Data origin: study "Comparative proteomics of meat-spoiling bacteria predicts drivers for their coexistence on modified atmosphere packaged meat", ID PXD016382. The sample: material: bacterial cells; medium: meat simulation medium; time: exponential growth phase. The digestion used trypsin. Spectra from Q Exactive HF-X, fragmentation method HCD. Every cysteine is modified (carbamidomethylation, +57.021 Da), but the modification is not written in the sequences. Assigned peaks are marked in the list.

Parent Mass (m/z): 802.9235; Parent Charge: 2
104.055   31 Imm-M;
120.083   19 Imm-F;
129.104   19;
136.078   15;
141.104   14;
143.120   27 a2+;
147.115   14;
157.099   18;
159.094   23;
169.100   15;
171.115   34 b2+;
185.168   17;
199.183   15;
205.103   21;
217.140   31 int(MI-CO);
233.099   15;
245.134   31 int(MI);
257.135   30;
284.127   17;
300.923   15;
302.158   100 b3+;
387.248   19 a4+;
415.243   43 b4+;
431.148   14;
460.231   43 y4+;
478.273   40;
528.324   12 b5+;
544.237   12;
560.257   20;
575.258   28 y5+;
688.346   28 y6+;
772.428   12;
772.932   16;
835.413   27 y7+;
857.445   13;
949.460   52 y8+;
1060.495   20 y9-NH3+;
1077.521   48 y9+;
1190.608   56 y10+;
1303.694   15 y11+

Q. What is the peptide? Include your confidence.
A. AVMILQNFLDGNRN
Confidence: very high, 99%

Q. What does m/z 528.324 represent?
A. The signal at m/z 528.324 corresponds to b5+, namely the first 5 residues (AVMIL), charge 1+.

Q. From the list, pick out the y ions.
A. y4, y5, y6, y7, y8, y9, y10 and y11.

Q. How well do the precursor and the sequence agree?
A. Error +11.4 ppm vs. calculated m/z 802.9143.

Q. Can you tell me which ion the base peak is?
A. The peak at m/z 302.158 is assigned to b3+, which represents the first 3 residues (AVM), charge 1+.